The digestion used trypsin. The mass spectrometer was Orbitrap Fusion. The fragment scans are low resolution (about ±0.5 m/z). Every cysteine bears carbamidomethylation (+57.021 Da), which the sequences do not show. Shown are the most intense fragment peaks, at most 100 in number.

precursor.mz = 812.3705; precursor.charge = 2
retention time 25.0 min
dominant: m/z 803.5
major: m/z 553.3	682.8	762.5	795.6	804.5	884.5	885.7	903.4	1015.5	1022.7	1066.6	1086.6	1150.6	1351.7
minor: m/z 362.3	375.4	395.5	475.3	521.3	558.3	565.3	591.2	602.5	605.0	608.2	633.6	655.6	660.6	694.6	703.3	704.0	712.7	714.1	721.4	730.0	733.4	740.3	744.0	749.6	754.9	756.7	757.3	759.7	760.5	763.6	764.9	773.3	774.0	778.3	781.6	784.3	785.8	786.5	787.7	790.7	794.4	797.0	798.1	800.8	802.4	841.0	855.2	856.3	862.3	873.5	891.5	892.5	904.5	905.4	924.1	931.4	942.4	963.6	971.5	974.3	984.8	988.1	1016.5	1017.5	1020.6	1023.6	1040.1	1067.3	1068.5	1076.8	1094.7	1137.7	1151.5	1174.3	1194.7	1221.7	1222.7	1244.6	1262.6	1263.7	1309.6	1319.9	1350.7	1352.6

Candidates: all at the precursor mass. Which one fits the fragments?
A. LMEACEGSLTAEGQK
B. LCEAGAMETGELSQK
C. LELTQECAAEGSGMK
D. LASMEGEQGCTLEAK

Candidate B: LCEAGAMETGELSQK.

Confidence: confident, 99%
Assignments: y(3) (362.3) | a(3) (375.4) | y(4) (475.3) | b(6) or y(12)-H2O(2+) (602.5) | b(7) (733.4) | y(7) (762.5) | y(7) M+1 (763.6) | parent-H2O(2+) (803.5) | b(8) (862.3) | y(8)-H2O (873.5) | y(8) (891.5) | y(8) M+1 (892.5) | b(10) (1020.6) | y(9) (1022.7) | y(9) M+1 (1023.6) | y(11) (1150.6) | y(11) M+1 (1151.5) | y(12) (1221.7) | b(12)-H2O (1244.6) | b(12) (1262.6) | b(12) M+1 (1263.7) | y(13) (1350.7)